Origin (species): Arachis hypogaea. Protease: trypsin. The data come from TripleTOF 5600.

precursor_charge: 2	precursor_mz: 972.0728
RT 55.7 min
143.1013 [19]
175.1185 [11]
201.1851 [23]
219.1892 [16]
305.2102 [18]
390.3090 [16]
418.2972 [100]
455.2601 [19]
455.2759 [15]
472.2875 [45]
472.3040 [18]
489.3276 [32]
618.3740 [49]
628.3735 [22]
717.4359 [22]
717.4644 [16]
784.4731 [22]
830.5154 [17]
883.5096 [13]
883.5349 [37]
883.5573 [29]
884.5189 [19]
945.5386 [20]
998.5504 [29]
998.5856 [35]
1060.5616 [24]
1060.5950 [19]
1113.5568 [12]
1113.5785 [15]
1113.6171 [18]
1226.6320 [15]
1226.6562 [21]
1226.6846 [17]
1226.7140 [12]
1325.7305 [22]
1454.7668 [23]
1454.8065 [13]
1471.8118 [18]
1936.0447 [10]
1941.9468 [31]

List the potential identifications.
- [iTRAQ8plex]-LAEVLDDVGVGVPLSR | 99%

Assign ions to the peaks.
418.2972 = b1+, 618.3740 = b3+, 472.2875 = y4+, 883.5349 = y9+, 489.3276 = b2+, 998.5504 = y10+, 1454.7668 = y14+, 784.4731 = y8+, 1325.7305 = y13+, 717.4359 = b4+, 628.3735 = y6+, 945.5386 = b6+, 1060.5950 = b7+, 455.2601 = y4-NH3+, 1471.8118 = b12+, 305.2102 = tag ion, 830.5154 = b5+, 1226.6846 = y12+, 390.3090 = a1+, 1113.5785 = y11+, 175.1185 = y1+

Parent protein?
C2 domain-containing protein (Ahy_A05g021939, A0A445CZ41), residues 97 to 112.

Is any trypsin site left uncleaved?
No, none.

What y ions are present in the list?
y1, y4, y6, y8, y9, y10, y11, y12, y13 and y14.

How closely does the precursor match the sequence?
From the calculated m/z, 972.0594, an error of +13.8 ppm follows.